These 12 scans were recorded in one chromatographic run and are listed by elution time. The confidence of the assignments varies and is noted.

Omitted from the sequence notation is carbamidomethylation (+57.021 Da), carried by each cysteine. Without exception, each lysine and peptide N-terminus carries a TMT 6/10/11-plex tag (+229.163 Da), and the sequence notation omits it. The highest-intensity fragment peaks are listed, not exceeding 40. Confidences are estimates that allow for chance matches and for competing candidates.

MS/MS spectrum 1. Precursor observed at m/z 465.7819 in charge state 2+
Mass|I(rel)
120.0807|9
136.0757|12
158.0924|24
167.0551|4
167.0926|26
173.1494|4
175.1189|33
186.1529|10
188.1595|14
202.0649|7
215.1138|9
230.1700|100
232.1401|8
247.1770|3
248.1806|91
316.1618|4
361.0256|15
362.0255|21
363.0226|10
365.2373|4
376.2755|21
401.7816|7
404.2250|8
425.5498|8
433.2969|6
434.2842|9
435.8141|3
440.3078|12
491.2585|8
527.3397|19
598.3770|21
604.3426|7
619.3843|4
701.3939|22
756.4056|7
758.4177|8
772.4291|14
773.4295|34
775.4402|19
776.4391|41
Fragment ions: 175.1189: y1 +R; 232.1401: y2 +G; 404.2250: y4 +AT; 491.2585: y5 +S; 604.3426: y6 +L; 440.3078: b2 +PL; 527.3397: b3 +S; 598.3770: b4 +A; 158.0924: y1-NH3; 215.1138: y2-NH3; 316.1618: y3-NH3; 230.1700: cleaved tag
Call: PLSATGR
Confidence: 0.99
Alternative assignments: none close
Precursor neutral mass: 929.549 Da

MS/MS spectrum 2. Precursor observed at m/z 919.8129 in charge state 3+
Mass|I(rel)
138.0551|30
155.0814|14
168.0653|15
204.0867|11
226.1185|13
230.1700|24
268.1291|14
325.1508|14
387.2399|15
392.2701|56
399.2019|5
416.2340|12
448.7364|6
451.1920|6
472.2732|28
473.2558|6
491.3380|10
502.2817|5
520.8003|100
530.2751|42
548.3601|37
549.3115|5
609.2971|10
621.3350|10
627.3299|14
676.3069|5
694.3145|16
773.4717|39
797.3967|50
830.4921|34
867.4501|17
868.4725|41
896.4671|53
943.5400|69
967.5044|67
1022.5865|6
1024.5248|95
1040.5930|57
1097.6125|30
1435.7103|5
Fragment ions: none
Call: no confident match
Precursor neutral mass: 2756.417 Da

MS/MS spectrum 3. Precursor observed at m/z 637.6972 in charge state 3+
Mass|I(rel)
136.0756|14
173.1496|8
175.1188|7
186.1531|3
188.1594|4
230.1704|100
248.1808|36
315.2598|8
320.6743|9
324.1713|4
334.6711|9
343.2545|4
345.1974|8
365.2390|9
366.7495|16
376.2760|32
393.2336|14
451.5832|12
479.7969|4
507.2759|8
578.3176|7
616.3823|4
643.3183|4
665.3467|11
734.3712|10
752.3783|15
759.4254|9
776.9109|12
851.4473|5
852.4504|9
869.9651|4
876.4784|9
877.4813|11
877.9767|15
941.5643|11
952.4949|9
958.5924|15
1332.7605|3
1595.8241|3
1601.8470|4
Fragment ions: 376.2760: y1 +K; 366.7495: y4++ +SLR; 958.5924: y6 +PE; 479.7969: y6++; 1332.7605: y10; 759.4254: y12++ +NA; 393.2336: b1 +Y; 507.2759: b2 +N; 578.3176: b3 +A; 665.3467: b4 +S; 752.3783: b5 +S; 851.4473: b6 +V; 952.4949: b7 +T; 941.5643: y6-NH3; 734.3712: b5-H2O; 365.2390: a1; 136.0756: imm. Y; 230.1704: cleaved tag; 852.4504: b6 M+1
Call: YNASSVTPESLRK as its M+1 isotope
Confidence: 0.99
Alternative assignments: none close
Precursor neutral mass: 1910.070 Da (M+1 peak)

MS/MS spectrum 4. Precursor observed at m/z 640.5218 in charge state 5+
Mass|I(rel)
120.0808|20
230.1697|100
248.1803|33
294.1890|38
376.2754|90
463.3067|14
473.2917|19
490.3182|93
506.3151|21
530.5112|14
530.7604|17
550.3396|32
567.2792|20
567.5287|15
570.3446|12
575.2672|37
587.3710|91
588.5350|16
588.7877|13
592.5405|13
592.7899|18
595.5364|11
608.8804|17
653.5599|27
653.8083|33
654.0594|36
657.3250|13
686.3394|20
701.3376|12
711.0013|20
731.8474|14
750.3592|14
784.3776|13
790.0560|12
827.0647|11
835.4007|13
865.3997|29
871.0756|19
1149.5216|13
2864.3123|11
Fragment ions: 376.2754: y1 +K; 490.3182: y2 +N; 587.3710: y3 +P; 294.1890: y3++; 1149.5216: b7; 575.2672: b7++; 871.0756: b18+++; 473.2917: y2-NH3; 570.3446: y3-NH3; 120.0808: imm. F; 230.1697: cleaved tag
Call: NYCRNPDRELRPWCFTTDPNK as its M+1 isotope
Confidence: 0.60
Alternative assignments: none close
Precursor neutral mass: 3197.573 Da (M+1 peak)

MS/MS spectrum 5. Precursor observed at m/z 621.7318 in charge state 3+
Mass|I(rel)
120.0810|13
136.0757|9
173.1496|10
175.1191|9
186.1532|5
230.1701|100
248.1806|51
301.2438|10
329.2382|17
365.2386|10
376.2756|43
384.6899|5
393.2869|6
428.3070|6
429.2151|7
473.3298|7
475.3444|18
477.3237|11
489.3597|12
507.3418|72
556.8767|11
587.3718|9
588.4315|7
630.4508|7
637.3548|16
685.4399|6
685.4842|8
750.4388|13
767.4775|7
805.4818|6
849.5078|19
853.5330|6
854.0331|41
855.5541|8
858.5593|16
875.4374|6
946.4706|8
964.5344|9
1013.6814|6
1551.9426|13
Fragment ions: 376.2756: y1 +K; 477.3237: y2 +T; 637.3548: y3 +C; 750.4388: y4 +L; 849.5078: y5 +V; 964.5344: y6 +D; 767.4775: y9++ +VKL; 329.2382: b1 +V; 428.3070: b2 +V; 393.2869: b3++ +K; 1013.6814: b5 +LD; 507.3418: b5++; 556.8767: b6++ +V; 301.2438: a1; 230.1701: cleaved tag
Call: VVKLDVLCTK as its M+1 isotope
Confidence: 0.99
Alternative assignments: none close
Precursor neutral mass: 1862.174 Da (M+1 peak)

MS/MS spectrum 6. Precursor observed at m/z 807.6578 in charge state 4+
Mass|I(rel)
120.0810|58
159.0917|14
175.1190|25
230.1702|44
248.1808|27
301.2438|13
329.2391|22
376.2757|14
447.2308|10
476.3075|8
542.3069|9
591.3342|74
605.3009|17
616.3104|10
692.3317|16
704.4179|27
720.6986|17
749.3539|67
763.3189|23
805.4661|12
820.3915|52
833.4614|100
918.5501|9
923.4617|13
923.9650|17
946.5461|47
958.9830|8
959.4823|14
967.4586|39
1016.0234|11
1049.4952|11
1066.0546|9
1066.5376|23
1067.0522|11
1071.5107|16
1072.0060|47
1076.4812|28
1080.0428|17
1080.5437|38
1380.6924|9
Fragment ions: 175.1190: y1 +R; 447.2308: y4 +SGQ; 605.3009: y6 +GT; 692.3317: y7 +S; 749.3539: y8 +G; 820.3915: y9 +A; 967.4586: y10 +F; 1066.5376: y11 +V; 1071.5107: y20++; 329.2391: b1 +V; 476.3075: b2 +F; 591.3342: b3 +D; 704.4179: b4 +L; 833.4614: b5 +E; 946.5461: b6 +L; 542.3069: b7++ +H; 923.4617: b13++; 958.9830: b14++ +A; 1080.0428: b16++ +LE; 1049.4952: y11-NH3; 1380.6924: b23-H2O++; 301.2438: a1; 805.4661: a5; 918.5501: a6; 763.3189: internal-PACRYD; 120.0810: imm. F; 230.1702: cleaved tag; 923.9650: b13++ M+1; 959.4823: b14++ M+1; 1072.0060: y20++ M+1; 1080.5437: b16++ M+1
Call: VFDLELHPACRYDALEVFAGSGTSGQR as its M+3 isotope
Confidence: 0.99
Alternative assignments: none close
Precursor neutral mass: 3226.602 Da (M+3 peak)

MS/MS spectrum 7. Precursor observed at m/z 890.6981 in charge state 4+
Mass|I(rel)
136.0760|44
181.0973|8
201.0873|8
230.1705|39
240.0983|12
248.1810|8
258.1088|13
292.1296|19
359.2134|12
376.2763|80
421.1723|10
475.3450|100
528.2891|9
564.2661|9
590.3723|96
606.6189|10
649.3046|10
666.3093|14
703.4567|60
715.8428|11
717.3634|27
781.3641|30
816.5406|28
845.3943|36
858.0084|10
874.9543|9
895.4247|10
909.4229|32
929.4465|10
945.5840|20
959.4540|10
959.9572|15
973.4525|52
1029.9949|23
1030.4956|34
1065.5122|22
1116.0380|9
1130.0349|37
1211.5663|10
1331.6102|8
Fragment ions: 376.2763: y1 +K; 475.3450: y2 +V; 590.3723: y3 +D; 703.4567: y4 +L; 816.5406: y5 +L; 945.5840: y6 +E; 359.2134: b1 +E; 929.4465: b6-CH4SO; 1331.6102: b9-CH4SO; 201.0873: internal-AE; 240.0983: internal-QE-H2O; 258.1088: internal-QE; 292.1296: internal-YQ; 421.1723: internal-EYQ; 136.0760: imm. Y; 230.1705: cleaved tag
Call: EQEM(ox)TEMRDVMQQQLAEYQELLDVK as its M+1 isotope
Confidence: 0.45
Alternative assignments: EQEMTEMRDVM(ox)QQQLAEYQELLDVK as its M+1 isotope, probability 0.25; EQEMTEM(ox)RDVMQQQLAEYQELLDVK as its M+1 isotope, probability 0.15
Precursor neutral mass: 3558.763 Da (M+1 peak)

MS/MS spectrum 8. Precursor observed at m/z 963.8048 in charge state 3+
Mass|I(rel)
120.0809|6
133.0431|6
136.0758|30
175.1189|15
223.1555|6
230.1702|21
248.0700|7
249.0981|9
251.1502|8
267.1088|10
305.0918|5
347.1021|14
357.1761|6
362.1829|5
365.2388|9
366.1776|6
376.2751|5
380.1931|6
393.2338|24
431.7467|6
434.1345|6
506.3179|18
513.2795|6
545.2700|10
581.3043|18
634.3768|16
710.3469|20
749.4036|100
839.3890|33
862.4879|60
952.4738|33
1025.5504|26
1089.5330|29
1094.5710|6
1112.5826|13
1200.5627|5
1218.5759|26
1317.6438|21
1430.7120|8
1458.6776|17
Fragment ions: 175.1189: y1 +R; 581.3043: y5; 710.3469: y6 +E; 839.3890: y7 +E; 952.4738: y8 +L; 1089.5330: y9 +H; 545.2700: y9++; 1218.5759: y10 +E; 1317.6438: y11 +V; 393.2338: b1 +Y; 506.3179: b2 +I; 634.3768: b3 +Q; 749.4036: b4 +D; 862.4879: b5 +I; 1025.5504: b6 +Y; 1112.5826: b7 +S; 1458.6776: b10 +CGE; 1200.5627: y10-H2O; 1094.5710: b7-H2O; 365.2388: a1; 223.1555: internal-HL-CO; 248.0700: internal-SC; 249.0981: internal-EH-H2O; 251.1502: internal-HL; 267.1088: internal-EH; 305.0918: internal-SCG; 347.1021: internal-CGE; 357.1761: internal-IQD; 362.1829: internal-EHL-H2O; 366.1776: internal-VEH; 380.1931: internal-EHL; 434.1345: internal-SCGE; 120.0809: imm. F; 133.0431: imm. C(cam); 136.0758: imm. Y; 230.1702: cleaved tag
Call: YIQDIYSCGEIVEHLEESTAFR as its M+1 isotope
Confidence: 0.99
Alternative assignments: none close
Precursor neutral mass: 2888.393 Da (M+1 peak)

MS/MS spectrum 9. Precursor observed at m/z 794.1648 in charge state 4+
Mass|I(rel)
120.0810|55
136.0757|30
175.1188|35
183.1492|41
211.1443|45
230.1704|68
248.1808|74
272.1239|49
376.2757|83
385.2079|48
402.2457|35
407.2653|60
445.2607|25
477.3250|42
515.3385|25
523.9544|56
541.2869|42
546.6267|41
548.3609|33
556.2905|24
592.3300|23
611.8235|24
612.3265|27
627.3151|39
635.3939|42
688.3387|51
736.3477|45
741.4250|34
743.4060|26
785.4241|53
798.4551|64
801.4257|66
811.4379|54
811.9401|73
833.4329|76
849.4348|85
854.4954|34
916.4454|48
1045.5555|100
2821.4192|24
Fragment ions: 175.1188: y1 +R; 402.2457: y3 +NI; 688.3387: y6 +GND; 801.4257: y7 +I; 916.4454: y8 +D; 445.2607: b2 +TN; 592.3300: b3 +F; 611.8235: b8++; 120.0810: imm. F; 136.0757: imm. Y; 230.1704: cleaved tag; 612.3265: b8++ M+1
Call: TNFPYVRDFVM(ox)NLVNSLDIGNDNIR as its M+2 isotope
Confidence: 0.80
Alternative assignments: none close
Precursor neutral mass: 3172.630 Da (M+2 peak)

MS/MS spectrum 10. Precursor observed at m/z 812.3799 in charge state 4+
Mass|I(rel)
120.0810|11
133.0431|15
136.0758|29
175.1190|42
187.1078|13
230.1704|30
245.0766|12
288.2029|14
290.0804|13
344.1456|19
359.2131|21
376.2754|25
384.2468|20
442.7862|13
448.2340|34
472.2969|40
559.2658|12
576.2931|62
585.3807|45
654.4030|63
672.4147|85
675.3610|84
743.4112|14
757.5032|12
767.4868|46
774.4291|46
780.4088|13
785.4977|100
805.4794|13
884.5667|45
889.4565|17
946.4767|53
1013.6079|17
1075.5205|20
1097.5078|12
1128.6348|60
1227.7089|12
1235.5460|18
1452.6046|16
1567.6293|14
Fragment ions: 175.1190: y1 +R; 288.2029: y2 +I; 448.2340: y3 +C; 576.2931: y4 +Q; 675.3610: y5 +V; 774.4291: y6 +V; 889.4565: y7 +D; 946.4767: y8 +G; 1075.5205: y9 +E; 1235.5460: y10 +C; 1452.6046: y12 +GC; 1567.6293: y13 +D; 359.2131: b1 +E; 472.2969: b2 +L; 585.3807: b3 +I; 672.4147: b4 +S; 785.4977: b5 +L; 884.5667: b6 +V; 1013.6079: b7 +E; 1128.6348: b8 +D; 1227.7089: b9 +V; 559.2658: y4-NH3; 654.4030: b4-H2O; 767.4868: b5-H2O; 757.5032: a5; 187.1078: internal-VS; 245.0766: internal-ED; 290.0804: internal-CE; 344.1456: internal-VED; 133.0431: imm. C(cam); 136.0758: imm. Y; 230.1704: cleaved tag
Call: ELISLVEDVSSNYDGCCEGDVVQCIR as its M+1 isotope
Confidence: 0.98
Alternative assignments: none close
Precursor neutral mass: 3245.490 Da (M+1 peak)

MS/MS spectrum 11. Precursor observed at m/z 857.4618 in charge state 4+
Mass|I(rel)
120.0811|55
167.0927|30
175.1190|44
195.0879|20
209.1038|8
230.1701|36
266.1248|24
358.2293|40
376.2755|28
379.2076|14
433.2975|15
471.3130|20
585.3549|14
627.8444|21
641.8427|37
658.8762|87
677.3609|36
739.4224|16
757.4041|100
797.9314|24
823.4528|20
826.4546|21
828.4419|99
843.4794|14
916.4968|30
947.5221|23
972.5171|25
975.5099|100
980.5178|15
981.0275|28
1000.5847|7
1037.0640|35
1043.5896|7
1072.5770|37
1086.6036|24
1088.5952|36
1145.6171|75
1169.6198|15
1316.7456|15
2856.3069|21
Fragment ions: 175.1190: y1 +R; 843.4794: y7; 1316.7456: y11; 658.8762: y11++; 823.4528: y14++ +TLD; 916.4968: y15++ +W; 980.5178: y16++ +Q; 1037.0640: y17++ +L; 1072.5770: y18++ +A; 1169.6198: y20++ +GH; 358.2293: b1 +Q; 471.3130: b2 +L; 585.3549: b3 +N; 757.4041: b5 +GD; 828.4419: b6 +A; 975.5099: b7 +F; 1088.5952: b8 +I; 1145.6171: b9 +G; 641.8427: b10++ +H; 677.3609: b11++ +A; 797.9314: b13++ +LQ; 739.4224: y6-NH3; 826.4546: y7-NH3; 1086.6036: y9-NH3; 167.0927: internal-GH-CO; 195.0879: internal-GH; 209.1038: internal-HA; 266.1248: internal-GHA; 379.2076: internal-IGHA; 120.0811: imm. F; 230.1701: cleaved tag; 981.0275: y16++ M+1
Call: QLNGDAFIGHALQWTLDNVFLSTPNLRR as its M+1 isotope
Confidence: 0.99
Alternative assignments: none close
Precursor neutral mass: 3425.818 Da (M+1 peak)

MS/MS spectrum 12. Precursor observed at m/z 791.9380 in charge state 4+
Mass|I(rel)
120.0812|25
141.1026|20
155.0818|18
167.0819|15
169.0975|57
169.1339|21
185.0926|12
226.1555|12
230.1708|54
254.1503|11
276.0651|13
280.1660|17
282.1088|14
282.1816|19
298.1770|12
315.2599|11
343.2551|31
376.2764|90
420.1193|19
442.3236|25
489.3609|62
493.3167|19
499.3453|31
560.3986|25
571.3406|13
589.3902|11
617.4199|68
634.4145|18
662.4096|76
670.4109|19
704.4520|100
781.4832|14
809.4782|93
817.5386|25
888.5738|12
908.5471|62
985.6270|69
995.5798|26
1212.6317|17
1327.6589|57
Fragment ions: 376.2764: y1 +K; 489.3609: y2 +L; 560.3986: y3 +A; 617.4199: y4 +G; 704.4520: y5 +S; 817.5386: y6 +I; 888.5738: y7 +A; 985.6270: y8 +P; 493.3167: y8++; 343.2551: b1 +I; 442.3236: b2 +V; 499.3453: b3 +G; 662.4096: b4 +Y; 809.4782: b5 +F; 908.5471: b6 +V; 995.5798: b7 +S; 1212.6317: b9 +GC; 1327.6589: b10 +D; 315.2599: a1; 634.4145: a4; 781.4832: a5; 141.1026: internal-PA-CO; 155.0818: internal-GP; 167.0819: internal-PS-H2O; 169.0975: internal-PA; 185.0926: internal-PS; 254.1503: internal-GPV; 276.0651: internal-CD; 280.1660: internal-PSI-H2O; 282.1816: internal-PAI; 298.1770: internal-PSI; 420.1193: internal-SGCD; 120.0812: imm. F; 230.1708: cleaved tag
Call: IVGYFVSGCDPSIMGIGPVPAISGALK as its M+1 isotope
Confidence: 0.99
Alternative assignments: none close
Precursor neutral mass: 3163.723 Da (M+1 peak)

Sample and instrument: The sample was obtained from Homo sapiens. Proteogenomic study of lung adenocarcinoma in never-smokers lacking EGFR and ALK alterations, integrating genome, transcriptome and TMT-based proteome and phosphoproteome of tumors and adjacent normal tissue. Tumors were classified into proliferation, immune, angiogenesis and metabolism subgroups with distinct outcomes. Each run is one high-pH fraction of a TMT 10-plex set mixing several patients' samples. Sample details: material: lung tissue; clinical group: never-smoker lung adenocarcinoma without EGFR or ALK alteration; extract: tryptic peptides, high-pH reversed-phase fraction, global proteome; fraction: 3. Protein digestion was performed with trypsin. Instrument: Q Exactive; fragmentation: HCD.